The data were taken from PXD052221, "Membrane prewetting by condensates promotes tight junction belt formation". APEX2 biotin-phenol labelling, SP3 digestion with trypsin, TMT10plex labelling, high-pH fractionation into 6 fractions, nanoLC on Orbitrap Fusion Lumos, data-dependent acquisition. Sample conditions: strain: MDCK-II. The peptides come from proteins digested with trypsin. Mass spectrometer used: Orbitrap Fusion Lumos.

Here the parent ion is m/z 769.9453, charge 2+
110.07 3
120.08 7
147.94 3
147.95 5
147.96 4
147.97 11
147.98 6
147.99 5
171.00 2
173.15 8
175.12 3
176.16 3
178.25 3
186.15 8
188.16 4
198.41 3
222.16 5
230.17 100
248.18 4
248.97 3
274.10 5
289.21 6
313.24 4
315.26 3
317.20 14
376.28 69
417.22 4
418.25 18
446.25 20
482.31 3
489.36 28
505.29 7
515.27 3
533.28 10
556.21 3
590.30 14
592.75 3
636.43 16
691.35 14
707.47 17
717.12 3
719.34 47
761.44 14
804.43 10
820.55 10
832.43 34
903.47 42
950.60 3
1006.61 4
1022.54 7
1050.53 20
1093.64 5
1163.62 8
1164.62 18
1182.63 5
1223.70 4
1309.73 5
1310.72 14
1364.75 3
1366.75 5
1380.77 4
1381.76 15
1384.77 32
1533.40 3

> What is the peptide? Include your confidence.
[TMT6plex]-SESGELAFIK[TMT6plex]
Certainty: 99%

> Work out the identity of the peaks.
230.17 cleaved tag | 376.28 y1 | 719.34 b5 | 903.47 b7 | 832.43 b6 | 489.36 y2 | 446.25 b2 | 1050.53 b8 | 418.25 a2 | 707.47 y4 | 636.43 y3 | 691.35 a5 | 317.20 b1 | 590.30 b4 | 533.28 b3 | 820.55 y5 | 804.43 a6 | 1163.62 b9 | 120.08 imm(F) | 505.29 a3 | 1022.54 a8 | 289.21 a1 | 1093.64 y8 | 274.10 int ESG | 1006.61 y7 | 515.27 b3-H2O

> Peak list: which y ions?
y1, y2, y3, y4, y5, y7 and y8.